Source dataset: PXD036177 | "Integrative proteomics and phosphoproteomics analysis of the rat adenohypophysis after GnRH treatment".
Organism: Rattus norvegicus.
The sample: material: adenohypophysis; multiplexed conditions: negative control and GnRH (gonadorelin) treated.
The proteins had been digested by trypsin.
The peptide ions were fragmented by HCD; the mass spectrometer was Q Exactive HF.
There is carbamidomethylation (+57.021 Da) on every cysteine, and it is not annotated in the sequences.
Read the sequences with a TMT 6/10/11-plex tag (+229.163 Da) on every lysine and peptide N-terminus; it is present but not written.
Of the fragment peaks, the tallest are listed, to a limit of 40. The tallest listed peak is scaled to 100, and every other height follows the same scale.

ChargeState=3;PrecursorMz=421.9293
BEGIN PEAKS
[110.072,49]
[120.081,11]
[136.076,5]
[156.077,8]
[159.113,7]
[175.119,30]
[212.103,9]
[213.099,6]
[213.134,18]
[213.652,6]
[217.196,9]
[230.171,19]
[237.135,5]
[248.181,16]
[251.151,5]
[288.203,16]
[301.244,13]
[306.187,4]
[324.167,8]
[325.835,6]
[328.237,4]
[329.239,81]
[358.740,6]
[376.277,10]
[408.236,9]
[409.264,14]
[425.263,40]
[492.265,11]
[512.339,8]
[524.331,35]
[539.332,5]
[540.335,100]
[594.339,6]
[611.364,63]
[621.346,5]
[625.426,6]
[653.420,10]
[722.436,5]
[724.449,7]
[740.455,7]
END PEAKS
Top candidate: VPNISVHLR
Confidence in the match: very high, 99%
Mods: only the fixed ones | Elemental formula: C54[13C]4H99N16[15N]O14 | Monoisotopic mass: 1262.7662 Da | Share of listed intensity explained: 81% | Bonds covered: 7 of 8 | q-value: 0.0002 | Protein match: Trafficking protein particle complex subunit 11 (Trappc11, D3ZHI8) | Taxon: Rattus norvegicus
What each peak is:
175.12,y1
288.20,y2
425.26,y3
213.13,y3^2+
524.33,y4
611.36,y5
306.19,y5^2+
724.45,y6
329.24,b1
540.34,b3
653.42,b4
740.46,b5
408.24,y3-NH3
594.34,y5-NH3
722.44,b5-H2O
301.24,a1
512.34,a3
625.43,a4
212.10,int(PN)
237.14,int(VH)
251.15,int(HL)
324.17,int(SVH)
110.07,imm H
230.17,cleaved tag